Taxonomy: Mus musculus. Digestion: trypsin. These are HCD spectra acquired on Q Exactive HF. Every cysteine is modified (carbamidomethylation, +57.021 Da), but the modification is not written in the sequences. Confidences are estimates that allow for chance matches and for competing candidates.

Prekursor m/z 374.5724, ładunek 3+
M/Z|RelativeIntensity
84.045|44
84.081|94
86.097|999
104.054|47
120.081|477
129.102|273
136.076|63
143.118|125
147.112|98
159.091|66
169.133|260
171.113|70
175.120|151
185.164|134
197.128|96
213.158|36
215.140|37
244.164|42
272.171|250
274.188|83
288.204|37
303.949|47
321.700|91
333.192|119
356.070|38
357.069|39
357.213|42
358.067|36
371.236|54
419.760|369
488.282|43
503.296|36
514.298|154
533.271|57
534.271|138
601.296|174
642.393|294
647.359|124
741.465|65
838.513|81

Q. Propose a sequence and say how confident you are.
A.
1. LGIPVKLEPR, probability 99%

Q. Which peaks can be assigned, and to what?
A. 86.10 [L/I immonium], 419.76 [y7 2+], 642.39 [y5], 169.13 [int(PV-CO)], 272.17 [y2], 514.30 [y4], 175.12 [y1], 143.12 [a2], 197.13 [int(PV)], 84.08 [K-NH3 immonium], 321.70 [y5 2+], 838.51 [y7], 171.11 [b2], 741.47 [y6], 371.24 [y6 2+], 84.05 [E-H2O immonium]

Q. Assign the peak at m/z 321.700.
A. What appears at m/z 321.700 is y5 2+, namely the last 5 residues (KLEPR), charge 2+.

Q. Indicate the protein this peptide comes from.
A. Basement membrane-specific heparan sulfate proteoglycan core protein (Hspg2, Q05793), residues 2471 to 2480.